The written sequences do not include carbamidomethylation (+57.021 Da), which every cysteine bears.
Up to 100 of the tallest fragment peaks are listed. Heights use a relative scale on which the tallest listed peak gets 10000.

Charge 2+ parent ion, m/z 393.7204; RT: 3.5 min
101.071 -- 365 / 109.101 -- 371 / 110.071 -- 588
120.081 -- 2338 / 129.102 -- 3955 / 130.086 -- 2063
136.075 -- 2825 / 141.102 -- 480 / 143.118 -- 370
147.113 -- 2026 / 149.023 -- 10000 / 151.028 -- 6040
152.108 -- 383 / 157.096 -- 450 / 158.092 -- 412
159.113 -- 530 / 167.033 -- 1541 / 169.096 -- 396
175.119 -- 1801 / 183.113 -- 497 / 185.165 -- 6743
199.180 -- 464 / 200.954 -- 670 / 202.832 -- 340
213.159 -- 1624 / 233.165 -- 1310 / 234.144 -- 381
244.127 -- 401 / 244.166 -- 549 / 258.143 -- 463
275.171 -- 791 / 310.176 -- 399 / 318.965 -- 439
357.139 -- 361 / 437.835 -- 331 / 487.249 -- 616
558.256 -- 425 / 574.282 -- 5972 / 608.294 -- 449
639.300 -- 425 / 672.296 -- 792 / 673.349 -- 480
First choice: LVSPDGAK (firm)
Modifications: none
Precursor error: -2.6 ppm
Share of listed intensity explained: 41%
Protein match: Vacuolin-A (vacA, O15706)
Residues: 240-247
Species: Dictyostelium discoideum
Observed mass: 785.426 Da
Residues whose order the peaks leave open: P4-D5, G6-A7
Matched peaks: y1-H2O 129.10 | y1-NH3 130.09 | y1 147.11 | a2 185.17 | b2 213.16 | y5^2 244.13 | y3-NH3 258.14 | y3 275.17 | SPDG internal 357.14 | y5 487.25 | y6 574.28 | y7 673.35

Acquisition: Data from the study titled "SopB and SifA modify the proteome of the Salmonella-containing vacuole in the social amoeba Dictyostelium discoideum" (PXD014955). The study covers Dictyostelium discoideum and Salmonella enterica subsp. enterica serovar Typhimurium str. 14028S. Experimental condition: fraction: gel slice 4. Enzyme used for proteolysis: trypsin. Recorded with HCD fragmentation (instrument: Q Exactive).